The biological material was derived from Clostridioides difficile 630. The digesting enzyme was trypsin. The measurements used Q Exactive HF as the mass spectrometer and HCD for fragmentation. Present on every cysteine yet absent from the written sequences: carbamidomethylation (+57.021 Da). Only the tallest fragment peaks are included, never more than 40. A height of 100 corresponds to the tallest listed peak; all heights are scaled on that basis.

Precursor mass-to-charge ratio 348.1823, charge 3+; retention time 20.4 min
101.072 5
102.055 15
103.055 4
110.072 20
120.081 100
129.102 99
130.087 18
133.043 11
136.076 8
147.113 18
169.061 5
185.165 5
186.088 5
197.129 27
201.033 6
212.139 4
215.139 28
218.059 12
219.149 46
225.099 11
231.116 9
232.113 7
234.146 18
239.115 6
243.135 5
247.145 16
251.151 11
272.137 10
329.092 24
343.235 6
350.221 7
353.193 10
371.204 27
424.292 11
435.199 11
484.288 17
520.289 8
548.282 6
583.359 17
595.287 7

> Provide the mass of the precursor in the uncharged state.
Using (m/z − 1.00728) × 3, the mass is 1041.525 Da.

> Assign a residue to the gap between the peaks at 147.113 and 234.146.
Observed 87.033, residue mass 87.032, matched to serine (S).

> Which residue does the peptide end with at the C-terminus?
Lysine (K)

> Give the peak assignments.
102.06 immonium E; 110.07 immonium H; 129.10 y1-H2O; 130.09 y1-NH3; 133.04 immonium C(cam); 147.11 y1; 215.14 a2; 234.15 y2; 243.14 b2; 350.22 int. VIH; 353.19 y3-H2O; 371.20 y3; 484.29 y4; 583.36 y5

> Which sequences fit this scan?
LEGCVIHSK (0.99)

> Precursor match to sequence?
-2.5 ppm, based on a calculated m/z of 348.1832.

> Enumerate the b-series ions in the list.
b2.

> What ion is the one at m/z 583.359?
Ion y5 is the peak at m/z 583.359: the last 5 residues (VIHSK), charge 1+.

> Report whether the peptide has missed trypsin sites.
Count: 0.